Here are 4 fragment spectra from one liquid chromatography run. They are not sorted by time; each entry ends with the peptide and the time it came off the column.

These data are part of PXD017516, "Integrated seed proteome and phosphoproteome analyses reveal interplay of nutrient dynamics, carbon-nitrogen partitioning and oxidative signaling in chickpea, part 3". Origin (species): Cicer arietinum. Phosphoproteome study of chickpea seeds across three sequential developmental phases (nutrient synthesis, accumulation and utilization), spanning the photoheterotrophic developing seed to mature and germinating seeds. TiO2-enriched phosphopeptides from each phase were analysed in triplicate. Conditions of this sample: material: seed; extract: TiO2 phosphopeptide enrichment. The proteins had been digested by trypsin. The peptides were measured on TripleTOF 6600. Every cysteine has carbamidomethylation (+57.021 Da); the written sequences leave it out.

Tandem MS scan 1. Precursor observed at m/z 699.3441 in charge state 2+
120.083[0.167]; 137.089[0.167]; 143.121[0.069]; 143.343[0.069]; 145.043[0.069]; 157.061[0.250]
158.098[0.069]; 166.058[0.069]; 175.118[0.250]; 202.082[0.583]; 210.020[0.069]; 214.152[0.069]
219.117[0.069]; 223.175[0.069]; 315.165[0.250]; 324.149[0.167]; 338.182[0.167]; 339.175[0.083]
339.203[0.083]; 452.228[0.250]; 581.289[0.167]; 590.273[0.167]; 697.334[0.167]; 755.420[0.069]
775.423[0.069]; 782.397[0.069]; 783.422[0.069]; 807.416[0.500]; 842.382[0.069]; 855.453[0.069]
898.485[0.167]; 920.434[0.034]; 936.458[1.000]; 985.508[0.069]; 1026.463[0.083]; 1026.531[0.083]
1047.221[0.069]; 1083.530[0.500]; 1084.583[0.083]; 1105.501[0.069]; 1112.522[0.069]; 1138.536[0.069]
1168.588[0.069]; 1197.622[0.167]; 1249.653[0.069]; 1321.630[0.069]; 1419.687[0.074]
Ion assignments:
* 936.458 = y7
* 202.082 = b2
* 807.416 = y6
* 1083.530 = y8
* 175.118 = y1
* 315.165 = b3
* 452.228 = y3
* 120.083 = imm(F)
* 338.182 = y2
Ranked matches:
1) SNLFENLQNYR: almost certain, 99%
Eluted at 30.5 min

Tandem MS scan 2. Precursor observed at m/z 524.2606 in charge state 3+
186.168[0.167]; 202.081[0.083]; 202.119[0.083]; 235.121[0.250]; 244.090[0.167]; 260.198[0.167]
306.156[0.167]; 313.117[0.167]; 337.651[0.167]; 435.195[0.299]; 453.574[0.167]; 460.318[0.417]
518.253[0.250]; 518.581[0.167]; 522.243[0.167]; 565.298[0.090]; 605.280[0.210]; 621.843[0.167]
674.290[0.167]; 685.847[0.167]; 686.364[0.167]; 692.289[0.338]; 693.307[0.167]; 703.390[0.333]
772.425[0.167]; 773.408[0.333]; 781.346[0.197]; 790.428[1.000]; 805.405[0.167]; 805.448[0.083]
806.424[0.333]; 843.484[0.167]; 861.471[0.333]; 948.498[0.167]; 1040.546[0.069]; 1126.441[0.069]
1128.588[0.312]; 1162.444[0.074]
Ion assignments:
* 790.428 = y7
* 460.318 = y4
* 692.289 = b7-18
* 703.390 = y6
* 773.408 = y7-17
* 861.471 = y8
* 435.195 = b4
* 235.121 = b2
* 518.253 = precursor-18^3
* 781.346 = b8
* 260.198 = y2
* 306.156 = b3
* 518.581 = precursor-17^3
* 686.364 = y6-17
* 772.425 = y7-18
* 948.498 = y9
* 202.081 = internal-SN
Ranked matches:
1) HPAESTSASNESILK: almost certain, 99%
Eluted at 17.9 min

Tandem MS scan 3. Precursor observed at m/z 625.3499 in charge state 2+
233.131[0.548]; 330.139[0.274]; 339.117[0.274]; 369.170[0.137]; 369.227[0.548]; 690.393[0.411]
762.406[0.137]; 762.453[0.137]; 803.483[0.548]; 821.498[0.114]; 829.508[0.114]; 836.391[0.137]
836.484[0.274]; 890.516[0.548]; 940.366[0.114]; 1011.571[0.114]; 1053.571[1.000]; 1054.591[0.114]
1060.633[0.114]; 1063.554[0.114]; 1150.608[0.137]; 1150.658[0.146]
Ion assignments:
* 1053.571 = y9
* 803.483 = y7
* 890.516 = y8
* 690.393 = y6
* 1150.608 = y10
Ranked matches:
1) VPYSILMSLAR: almost certain, 99%
Eluted at 36.4 min

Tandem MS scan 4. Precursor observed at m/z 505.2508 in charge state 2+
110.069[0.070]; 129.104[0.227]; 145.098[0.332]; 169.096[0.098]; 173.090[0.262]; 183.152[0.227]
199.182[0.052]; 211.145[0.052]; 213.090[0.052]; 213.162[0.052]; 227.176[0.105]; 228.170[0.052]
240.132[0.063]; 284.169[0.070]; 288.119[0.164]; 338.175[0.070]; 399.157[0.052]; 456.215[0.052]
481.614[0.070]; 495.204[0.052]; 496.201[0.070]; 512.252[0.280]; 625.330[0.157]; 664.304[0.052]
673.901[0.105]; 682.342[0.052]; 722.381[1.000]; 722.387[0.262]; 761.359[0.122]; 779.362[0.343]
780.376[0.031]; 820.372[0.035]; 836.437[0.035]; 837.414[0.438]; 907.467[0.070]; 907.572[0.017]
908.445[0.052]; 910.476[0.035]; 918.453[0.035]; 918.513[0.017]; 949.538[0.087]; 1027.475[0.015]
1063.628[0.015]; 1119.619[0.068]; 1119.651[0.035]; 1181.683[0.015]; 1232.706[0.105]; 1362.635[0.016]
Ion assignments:
* 722.381 = y6
* 837.414 = y7
* 145.098 = a2
* 512.252 = y4
* 173.090 = b2
* 288.119 = b3
* 625.330 = y5
* 211.145 = internal-PL
* 908.445 = y8
* 820.372 = y7-17
Ranked matches:
1) TADPLSSYR: almost certain, 99%
Eluted at 22.5 min